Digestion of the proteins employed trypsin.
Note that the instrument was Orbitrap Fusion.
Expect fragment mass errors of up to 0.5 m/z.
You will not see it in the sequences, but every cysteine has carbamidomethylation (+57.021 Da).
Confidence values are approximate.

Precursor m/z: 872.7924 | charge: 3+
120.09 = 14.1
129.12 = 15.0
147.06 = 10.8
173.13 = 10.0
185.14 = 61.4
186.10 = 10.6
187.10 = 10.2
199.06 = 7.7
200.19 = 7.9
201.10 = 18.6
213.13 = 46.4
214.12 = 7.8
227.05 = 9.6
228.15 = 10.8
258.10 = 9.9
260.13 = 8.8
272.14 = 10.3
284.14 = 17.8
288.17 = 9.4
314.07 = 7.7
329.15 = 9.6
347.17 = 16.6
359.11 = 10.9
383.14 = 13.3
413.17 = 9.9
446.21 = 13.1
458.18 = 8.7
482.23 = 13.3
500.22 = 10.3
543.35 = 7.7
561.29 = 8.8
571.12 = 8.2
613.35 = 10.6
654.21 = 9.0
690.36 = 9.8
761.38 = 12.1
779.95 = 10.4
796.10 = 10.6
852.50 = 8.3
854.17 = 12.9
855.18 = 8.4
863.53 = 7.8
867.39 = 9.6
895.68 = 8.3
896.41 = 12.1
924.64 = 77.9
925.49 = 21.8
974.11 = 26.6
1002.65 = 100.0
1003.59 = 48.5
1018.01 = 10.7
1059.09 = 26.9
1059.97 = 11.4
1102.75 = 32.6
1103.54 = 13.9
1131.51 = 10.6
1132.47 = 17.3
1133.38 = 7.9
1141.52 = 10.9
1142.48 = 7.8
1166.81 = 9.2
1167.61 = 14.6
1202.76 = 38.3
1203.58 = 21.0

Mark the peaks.
129.12 y1-H2O
147.06 y1
185.14 a2
213.13 b2
260.13 y2
284.14 b3
329.15 y3-H2O
347.17 y3
413.17 b4
446.21 y4
482.23 b5-H2O
500.22 b5
543.35 y5-H2O
561.29 y5
613.35 b6
690.36 y6
761.38 y7
796.10 y15²⁺
852.50 y16²⁺
896.41 y17²⁺ or b10-NH3
924.64 y18²⁺
974.11 y19²⁺
1002.65 y20²⁺
1059.09 y21²⁺
1102.75 y22²⁺
1131.51 y10
1202.76 y24²⁺ or y11

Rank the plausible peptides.
VIAESIGVGSLSDDAAKELAEDVSIK, probability 99%

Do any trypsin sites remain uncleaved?
1 (after K17).